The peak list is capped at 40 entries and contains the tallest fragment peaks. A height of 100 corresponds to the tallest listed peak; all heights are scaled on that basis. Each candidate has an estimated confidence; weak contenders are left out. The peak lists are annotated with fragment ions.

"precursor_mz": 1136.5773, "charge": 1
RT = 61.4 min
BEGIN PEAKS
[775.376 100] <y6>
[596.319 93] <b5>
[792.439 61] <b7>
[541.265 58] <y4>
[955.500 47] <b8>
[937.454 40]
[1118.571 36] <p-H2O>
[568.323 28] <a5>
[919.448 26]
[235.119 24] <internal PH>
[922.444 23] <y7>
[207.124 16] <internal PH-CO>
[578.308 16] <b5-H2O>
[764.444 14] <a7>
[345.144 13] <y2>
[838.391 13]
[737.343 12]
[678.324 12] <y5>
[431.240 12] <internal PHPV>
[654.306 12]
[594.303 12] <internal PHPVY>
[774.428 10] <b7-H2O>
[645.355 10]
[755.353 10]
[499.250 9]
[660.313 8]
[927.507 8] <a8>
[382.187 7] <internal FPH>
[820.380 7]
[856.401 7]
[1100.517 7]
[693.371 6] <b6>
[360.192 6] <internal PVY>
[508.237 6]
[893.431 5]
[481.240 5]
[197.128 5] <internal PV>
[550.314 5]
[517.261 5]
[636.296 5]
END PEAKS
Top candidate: LTFPHPVYY
Reliability: 99%
Modifications: none; Calculated monoisotopic mass: 1135.5702 Da; Protein: Homeobox protein HMX3 (HMX3, A6NHT5); Protein's organism: Homo sapiens; Observed mass: 1135.570 Da

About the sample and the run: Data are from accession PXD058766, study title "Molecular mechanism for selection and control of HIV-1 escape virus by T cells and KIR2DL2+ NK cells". The study covers Homo sapiens and Human immunodeficiency virus 1. Experimental condition: strain: CD4.221-C*12:02; material: B lymphoblastoid cells; treatment: HIV-1 NL4-3 PolV472A infection; genotype: virus Pol V472A mutant; time: 3 days post infection; extract: HLA class I peptides (W6/32 immunoprecipitation); fraction: even fraction pool. Sample preparation did not include digestion with a protease. MS instrument: Q Exactive HF.